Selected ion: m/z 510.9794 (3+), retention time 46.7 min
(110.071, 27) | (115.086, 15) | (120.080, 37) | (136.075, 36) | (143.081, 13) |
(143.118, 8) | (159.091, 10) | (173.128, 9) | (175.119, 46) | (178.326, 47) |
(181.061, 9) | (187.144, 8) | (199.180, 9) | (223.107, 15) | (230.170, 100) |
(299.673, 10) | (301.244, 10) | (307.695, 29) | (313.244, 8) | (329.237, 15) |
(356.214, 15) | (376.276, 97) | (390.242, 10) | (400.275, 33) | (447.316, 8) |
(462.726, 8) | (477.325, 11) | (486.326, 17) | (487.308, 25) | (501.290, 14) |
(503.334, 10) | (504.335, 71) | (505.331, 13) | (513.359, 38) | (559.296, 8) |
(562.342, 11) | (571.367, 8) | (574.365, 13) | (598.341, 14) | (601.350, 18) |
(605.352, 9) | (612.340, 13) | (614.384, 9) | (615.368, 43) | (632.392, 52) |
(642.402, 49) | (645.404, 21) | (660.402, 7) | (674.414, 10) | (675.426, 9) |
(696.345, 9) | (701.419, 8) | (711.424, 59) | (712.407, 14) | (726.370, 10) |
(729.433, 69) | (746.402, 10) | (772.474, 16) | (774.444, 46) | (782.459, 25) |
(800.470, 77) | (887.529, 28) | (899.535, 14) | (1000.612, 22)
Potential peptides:
* [+229.1629]-VAIESAVQQK[+229.1629], 99%
Modifications: a TMT 6/10/11-plex tag on the N-terminus and a TMT 6/10/11-plex tag on K10
Elemental formula: C62[13C]8H121N15[15N]2O20
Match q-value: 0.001
Protein: AT-rich interactive domain-containing protein 2 (ARID2, Q68CP9)
Protein positions: 1568-1577
Species: Homo sapiens
Precursor neutral mass: 1529.916 Da
Peak assignments: 230.170 is cleaved tag, 301.244 is a1, 329.237 is b1, 376.276 is y1, 400.275 is b2, 486.326 is y2-18, 487.308 is y2-17, 504.335 is y2, 513.359 is b3, 614.384 is y3-18, 615.368 is y3-17, 632.392 is y3, 642.402 is b4, 711.424 is b5-18, 729.433 is b5, 772.474 is a6, 782.459 is b6-18, 800.470 is b6, 899.535 is b7

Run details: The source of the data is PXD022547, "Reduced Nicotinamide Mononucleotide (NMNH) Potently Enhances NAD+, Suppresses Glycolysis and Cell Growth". This sample is of Homo sapiens origin. Proteins were subjected to digestion with trypsin. These are HCD spectra acquired on Orbitrap Fusion Lumos.